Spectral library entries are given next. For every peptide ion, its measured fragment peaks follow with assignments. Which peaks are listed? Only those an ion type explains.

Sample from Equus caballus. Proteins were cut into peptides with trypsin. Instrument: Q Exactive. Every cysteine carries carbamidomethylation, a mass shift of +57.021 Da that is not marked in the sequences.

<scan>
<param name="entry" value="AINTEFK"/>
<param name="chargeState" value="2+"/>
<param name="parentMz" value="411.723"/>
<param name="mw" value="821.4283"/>
<m_z>102.056 120.081 129.103 130.087 147.113 157.134 185.129 188.104 198.088 203.103 216.098 231.098 276.171 294.182 327.130 345.141 405.214 423.223 524.273 620.306 621.289 638.316</m_z>
<intensity>1256 4102 3999 1752 2703 10000 1019 483 900 350 2871 632 444 3237 834 805 991 385 707 518 851 2235</intensity>
<assignment>"immonium E" "immonium F" "y1-H2O" "y1-NH3" "y1" "a2" "b2" "NT-CO internal" "NT-H2O internal" "TE-CO internal" "NT internal" "TE internal" "y2-H2O" "y2" "NTE-H2O internal" "NTE internal" "y3-H2O" "y3" "y4" "y5-H2O" "y5-NH3" "y5"</assignment>
</scan>
Reliability: confident